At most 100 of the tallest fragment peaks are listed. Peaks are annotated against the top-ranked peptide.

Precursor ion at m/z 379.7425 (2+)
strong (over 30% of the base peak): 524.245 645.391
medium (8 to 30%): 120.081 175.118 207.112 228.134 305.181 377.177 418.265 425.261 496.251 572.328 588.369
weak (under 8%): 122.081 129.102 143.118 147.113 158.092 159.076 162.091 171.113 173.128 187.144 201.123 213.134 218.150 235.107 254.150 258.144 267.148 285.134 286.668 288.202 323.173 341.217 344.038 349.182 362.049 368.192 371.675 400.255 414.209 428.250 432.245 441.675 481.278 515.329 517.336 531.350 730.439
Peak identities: 645.391 (y7), 588.369 (y6), 305.181 (y3), 418.265 (y4), 228.134 (b3), 129.102 (y1-18), 147.113 (y1), 171.113 (b2), 218.150 (y2), 143.118 (a2), 159.076 (internal-SA), 400.255 (y4-18), 201.123 (y2-17), 531.350 (y5), 341.217 (b4)
Call: IGGILSAK (99%)
Modifications: none; Calculated monoisotopic mass: 757.4698 Da; Intensity explained: 48%; Backbone bonds with an ion: 7 of 7

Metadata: Source organism: Arabidopsis thaliana. Experimental condition: strain: Col-0; extract: anti-YFP co-immunoprecipitate. The proteins were cleaved with trypsin. These spectra were measured on Q Exactive. The peak lists were processed by MaxQuant, which moves fragments of known charge to their 1+ m/z.